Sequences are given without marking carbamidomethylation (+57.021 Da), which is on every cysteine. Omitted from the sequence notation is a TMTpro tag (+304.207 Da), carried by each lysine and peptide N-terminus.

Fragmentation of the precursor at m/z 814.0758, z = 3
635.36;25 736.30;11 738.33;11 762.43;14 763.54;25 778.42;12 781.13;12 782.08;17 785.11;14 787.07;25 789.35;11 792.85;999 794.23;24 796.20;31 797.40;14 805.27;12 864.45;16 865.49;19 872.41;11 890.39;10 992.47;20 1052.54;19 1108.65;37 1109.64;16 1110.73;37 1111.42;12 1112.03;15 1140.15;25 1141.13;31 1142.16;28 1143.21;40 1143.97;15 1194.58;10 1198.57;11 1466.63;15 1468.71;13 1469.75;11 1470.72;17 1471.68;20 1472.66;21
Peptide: not identified
Neutral mass: 2439.206 Da

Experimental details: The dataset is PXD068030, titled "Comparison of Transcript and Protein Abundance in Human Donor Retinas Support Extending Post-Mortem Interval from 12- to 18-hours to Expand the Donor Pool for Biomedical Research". The sample material stems from Homo sapiens. Sample details: material: retina (macular punch inferior to fovea); mixed in multiplex: post-mortem interval 12 h and 18 h, 7 donors; fraction: high pH fraction 23% acetonitrile. The proteins were cleaved with trypsin. Instrument and fragmentation method: Orbitrap Eclipse, CID. The fragment scans are low resolution (about ±0.5 m/z).